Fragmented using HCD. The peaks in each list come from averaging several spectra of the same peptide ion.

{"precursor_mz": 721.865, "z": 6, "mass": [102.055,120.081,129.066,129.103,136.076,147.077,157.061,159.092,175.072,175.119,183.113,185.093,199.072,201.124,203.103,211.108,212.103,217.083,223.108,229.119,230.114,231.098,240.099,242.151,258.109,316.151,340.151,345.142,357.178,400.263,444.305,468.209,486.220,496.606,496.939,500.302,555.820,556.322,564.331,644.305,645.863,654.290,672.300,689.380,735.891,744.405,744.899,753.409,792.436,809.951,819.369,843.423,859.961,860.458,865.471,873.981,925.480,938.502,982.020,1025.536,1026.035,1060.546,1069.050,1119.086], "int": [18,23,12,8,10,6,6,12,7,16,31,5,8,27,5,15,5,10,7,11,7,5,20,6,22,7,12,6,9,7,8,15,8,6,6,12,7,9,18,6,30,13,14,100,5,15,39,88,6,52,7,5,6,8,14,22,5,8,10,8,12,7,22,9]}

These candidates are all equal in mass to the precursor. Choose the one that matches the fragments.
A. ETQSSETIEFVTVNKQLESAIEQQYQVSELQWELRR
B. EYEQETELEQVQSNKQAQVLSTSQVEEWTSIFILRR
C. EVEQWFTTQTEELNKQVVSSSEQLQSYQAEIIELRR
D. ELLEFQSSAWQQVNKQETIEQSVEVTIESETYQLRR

It's C: EVEQWFTTQTEELNKQVVSSSEQLQSYQAEIIELRR. Tally of matched b and y ions: 3 for A, 2 for B, 18 for C and 2 for D.

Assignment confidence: 0.99
Peak labels: y1 175.119, y3 444.305, y6²⁺ 400.263, y8²⁺ 500.302, y9²⁺ 564.331, y10²⁺ 645.863, y11²⁺ 689.380, y12²⁺ 753.409, y13²⁺ 809.951, y14²⁺ 873.981, y15²⁺ 938.502, y16²⁺ 982.020, y17²⁺ 1025.536, y18²⁺ 1069.050, b2 229.119, b4 486.220, b5 672.300, b6 819.369, y4-NH3 556.322, y9-NH3²⁺ 555.820, y12-H2O²⁺ 744.405, y12-NH3²⁺ 744.899, y14-NH3²⁺ 865.471, y18-NH3²⁺ 1060.546, b2-H2O 211.108, b3-H2O 340.151, b4-H2O 468.209, b5-H2O 654.290, a1 102.055, a2 201.124, a5 644.305, int SS-CO 147.077, int SS-H2O 157.061, int SS 175.072, int TT-H2O 185.093, int SE-H2O 199.072, int TT 203.103, int TQ-H2O 212.103, int SE 217.083, int TQ 230.114, int TE 231.098, int EQ-H2O 240.099, int QL 242.151, int EQ 258.109, int SEQ 345.142, int VEQ 357.178, imm. F 120.081, imm. Y 136.076, imm. W 159.092, y17²⁺+i 1026.035